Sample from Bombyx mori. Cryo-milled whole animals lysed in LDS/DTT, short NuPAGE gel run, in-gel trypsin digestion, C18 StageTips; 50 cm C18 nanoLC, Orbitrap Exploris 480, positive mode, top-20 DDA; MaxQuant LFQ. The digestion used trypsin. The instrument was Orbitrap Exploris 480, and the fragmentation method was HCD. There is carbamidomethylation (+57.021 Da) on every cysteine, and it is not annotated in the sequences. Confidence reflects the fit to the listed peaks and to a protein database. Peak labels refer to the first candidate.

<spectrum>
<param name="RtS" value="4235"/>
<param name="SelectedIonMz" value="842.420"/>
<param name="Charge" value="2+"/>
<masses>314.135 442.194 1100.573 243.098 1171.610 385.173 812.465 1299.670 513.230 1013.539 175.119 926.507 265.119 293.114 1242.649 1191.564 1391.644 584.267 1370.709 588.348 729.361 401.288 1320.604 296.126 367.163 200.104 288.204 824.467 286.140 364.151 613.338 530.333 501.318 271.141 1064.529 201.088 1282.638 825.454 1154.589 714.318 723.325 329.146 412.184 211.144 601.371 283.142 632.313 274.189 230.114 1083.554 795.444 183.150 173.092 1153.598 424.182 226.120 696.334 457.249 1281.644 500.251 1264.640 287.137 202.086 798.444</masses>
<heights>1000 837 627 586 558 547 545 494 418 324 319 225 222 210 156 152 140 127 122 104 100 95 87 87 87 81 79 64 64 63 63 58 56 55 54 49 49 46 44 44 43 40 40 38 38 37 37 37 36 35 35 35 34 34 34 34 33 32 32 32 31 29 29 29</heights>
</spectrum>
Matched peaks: y1 175.119, y2 288.204, y3 401.288, y4 530.333, y5 601.371, y7 812.465, y8 926.507, y9 1013.539, y10 1100.573, y11 1171.610, y12 1242.649, y13 1299.670, y14 1370.709, b2 243.098, b3 314.135, b4 385.173, b5 442.194, b6 513.230, b7 584.267, y7-NH3 795.444, y10-NH3 1083.554, y11-H2O 1153.598, y11-NH3 1154.589, y13-NH3 1282.638, b3-H2O 296.126, b4-H2O 367.163, b5-H2O 424.182, a3 286.140, internal-EA-CO 173.092, internal-AAG 200.104, internal-EA 201.088, internal-AAS 230.114, internal-AAGA 271.141, internal-PNA 283.142, internal-GAAS 287.137, internal-EAAG 329.146, internal-PNAE 412.184
Match: (+42.01)-AEAAGAASSNPNAEIIR - 99%
PTMs: acetylation on the N-terminus
Formula: C69H114N22O27
Intensity explained: 81%
Backbone bonds with an ion: 14 of 16
From protein: Mitogen-activated protein kinase (ERK, Q3C2L4)
Protein positions: 2-18
Species: Bombyx mori
Neutral mass: 1682.825 Da
Residues the ladder does not order: A1-E2, P11-N12